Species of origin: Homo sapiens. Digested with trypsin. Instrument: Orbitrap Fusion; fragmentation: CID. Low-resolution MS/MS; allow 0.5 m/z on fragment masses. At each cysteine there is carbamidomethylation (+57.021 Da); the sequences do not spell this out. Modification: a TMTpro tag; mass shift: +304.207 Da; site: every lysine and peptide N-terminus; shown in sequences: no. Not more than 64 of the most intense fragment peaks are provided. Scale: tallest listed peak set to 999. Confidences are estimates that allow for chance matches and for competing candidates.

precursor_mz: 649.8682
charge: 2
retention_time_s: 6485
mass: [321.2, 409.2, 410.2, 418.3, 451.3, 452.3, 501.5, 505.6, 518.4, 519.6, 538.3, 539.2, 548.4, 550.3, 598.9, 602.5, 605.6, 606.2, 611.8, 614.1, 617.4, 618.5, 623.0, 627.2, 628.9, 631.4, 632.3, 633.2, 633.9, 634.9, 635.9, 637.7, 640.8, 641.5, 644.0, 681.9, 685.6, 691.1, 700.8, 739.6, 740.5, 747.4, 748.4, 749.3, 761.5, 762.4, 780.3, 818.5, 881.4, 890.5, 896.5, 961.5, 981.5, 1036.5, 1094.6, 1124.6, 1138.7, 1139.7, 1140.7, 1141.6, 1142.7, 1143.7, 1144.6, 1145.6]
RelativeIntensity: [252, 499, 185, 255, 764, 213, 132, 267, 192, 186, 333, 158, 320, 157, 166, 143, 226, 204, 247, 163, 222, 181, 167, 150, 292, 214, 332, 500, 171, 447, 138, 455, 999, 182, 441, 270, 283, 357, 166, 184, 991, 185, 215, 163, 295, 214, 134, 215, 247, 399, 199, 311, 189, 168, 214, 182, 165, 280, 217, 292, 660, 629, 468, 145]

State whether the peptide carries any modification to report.
No.

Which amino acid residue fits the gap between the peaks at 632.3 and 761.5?
The spacing of 129.2 matches glutamate (E), whose residue mass is 129.0.

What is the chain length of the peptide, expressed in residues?
Residues: 8.

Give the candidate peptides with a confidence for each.
1) LTLEEAYR (0.99)

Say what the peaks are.
321.2 y(2)-17
409.2 y(3)
410.2 y(3) isotope
418.3 b(1)
538.3 y(4)
539.2 y(4) isotope
632.3 b(3)
640.8 precursor-18^2
761.5 b(4)
780.3 y(6)
881.4 y(7)
890.5 b(5)
961.5 b(6)
1124.6 b(7)

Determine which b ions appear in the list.
b1, b3, b4, b5, b6 and b7.

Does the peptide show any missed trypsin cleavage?
No, none.